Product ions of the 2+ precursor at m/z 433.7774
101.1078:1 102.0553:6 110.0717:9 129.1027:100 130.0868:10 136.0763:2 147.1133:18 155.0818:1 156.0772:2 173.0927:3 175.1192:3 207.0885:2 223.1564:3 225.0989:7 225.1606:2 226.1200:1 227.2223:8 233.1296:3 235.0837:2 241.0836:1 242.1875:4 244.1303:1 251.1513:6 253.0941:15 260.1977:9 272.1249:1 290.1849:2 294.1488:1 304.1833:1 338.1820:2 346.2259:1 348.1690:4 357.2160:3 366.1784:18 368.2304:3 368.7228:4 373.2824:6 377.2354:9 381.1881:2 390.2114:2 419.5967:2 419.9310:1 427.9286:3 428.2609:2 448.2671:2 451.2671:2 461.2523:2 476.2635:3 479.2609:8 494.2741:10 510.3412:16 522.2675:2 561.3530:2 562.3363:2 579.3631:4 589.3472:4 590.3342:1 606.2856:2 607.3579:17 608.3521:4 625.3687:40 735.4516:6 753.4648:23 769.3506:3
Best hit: LKDHIIK
Match confidence: 60%
Not ruled out: KLDHIIK - 10%; other - 30%
Observed mass: 865.540 Da
Fragment ions for the leading candidate:
- 147.1133: y1
- 260.1977: y2
- 373.2824: y3
- 510.3412: y4
- 625.3687: y5
- 753.4648: y6
- 377.2354: y6++
- 242.1875: b2
- 357.2160: b3
- 494.2741: b4
- 607.3579: b5
- 304.1833: b5++
- 129.1027: y1-H2O
- 130.0868: y1-NH3
- 735.4516: y6-H2O
- 368.2304: y6-H2O++
- 368.7228: y6-NH3++
- 225.1606: b2-NH3
- 476.2635: b4-H2O
- 589.3472: b5-H2O
- 590.3342: b5-NH3
- 579.3631: a5
- 223.1564: internal HI-CO
- 225.0989: internal DH-CO
- 244.1303: internal KD
- 251.1513: internal HI
- 253.0941: internal DH
- 366.1784: internal DHI
- 381.1881: internal KDH
- 479.2609: internal DHII
- 101.1078: Imm-K
- 110.0717: Imm-H

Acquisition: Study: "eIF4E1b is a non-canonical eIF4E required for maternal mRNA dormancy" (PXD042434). The sample originates from Danio rerio. The protease here was trypsin. Fragmentation type: HCD.